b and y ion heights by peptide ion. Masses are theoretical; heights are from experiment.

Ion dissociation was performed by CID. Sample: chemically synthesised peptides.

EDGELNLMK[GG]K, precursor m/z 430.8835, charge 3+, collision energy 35
147.11 12 y1
195.13 13 y2^2+
245.08 4 b2
260.65 38 y3^2+
302.10 2 b3
317.19 65 y4^2+
374.21 100 y5^2+
389.25 28 y2
431.14 2 b4
495.28 13 y7^2+
520.29 55 y3
523.79 82 y8^2+
544.22 3 b5
572.77 3 b9^2+
581.30 8 y9^2+
633.38 51 y4
658.27 11 b6
747.42 9 y5
771.35 3 b7

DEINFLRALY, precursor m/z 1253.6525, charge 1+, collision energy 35
472.20 2 b4
522.30 2 y4
619.27 4 b5
635.39 2 y5
732.36 1 b6
782.46 3 y6
888.46 12 b7
896.50 3 y7
959.49 5 b8
1009.58 42 y8
1072.58 9 b9
1138.63 100 y9

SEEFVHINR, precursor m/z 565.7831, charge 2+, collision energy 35
217.08 19 b2
270.16 7 y4^2+
319.69 2 y5^2+
346.12 16 b3
393.22 19 y6^2+
402.25 37 y3
457.75 47 y7^2+
493.19 16 b4
522.27 9 y8^2+
539.30 100 y4
592.26 7 b5
638.37 40 y5
729.32 16 b6
785.44 33 y6
842.40 5 b7
914.48 16 y7

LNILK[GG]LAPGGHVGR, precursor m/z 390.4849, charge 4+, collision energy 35
228.13 2 b2
340.19 100 y7^2+
348.72 2 b5^2+
369.21 5 y10^3+
375.70 6 y8^2+
405.27 1 b6^2+
432.25 5 y9^2+
440.78 29 b7^2+
444.60 2 y12^3+
454.30 8 b4

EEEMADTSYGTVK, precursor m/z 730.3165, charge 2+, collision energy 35
246.18 4 y2
259.09 7 b2
347.23 9 y3
388.14 8 b3
404.25 16 y4
471.23 3 y9^2+
519.18 5 b4
536.75 8 y10^2+
567.31 27 y5
590.21 16 b5
601.27 15 y11^2+
654.35 32 y6
665.80 7 y12^2+
705.24 13 b6
755.39 44 y7
806.29 7 b7
870.42 100 y8
893.32 4 b8
941.46 75 y9
1056.38 4 b9
1072.50 33 y10
1113.40 5 b10
1201.54 20 y11
1214.45 3 b11
1313.52 5 b12

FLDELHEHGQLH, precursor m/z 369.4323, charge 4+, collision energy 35
156.08 2 y1
261.16 5 b2
286.47 2 y7^3+
324.17 16 y8^3+
341.16 2 b8^3+
360.67 2 y6^2+
405.52 100 y10^3+
429.20 8 y7^2+
443.22 56 y11^3+
454.24 3 y4
485.75 9 y8^2+
505.23 2 b4
550.27 5 y9^2+
607.78 9 y10^2+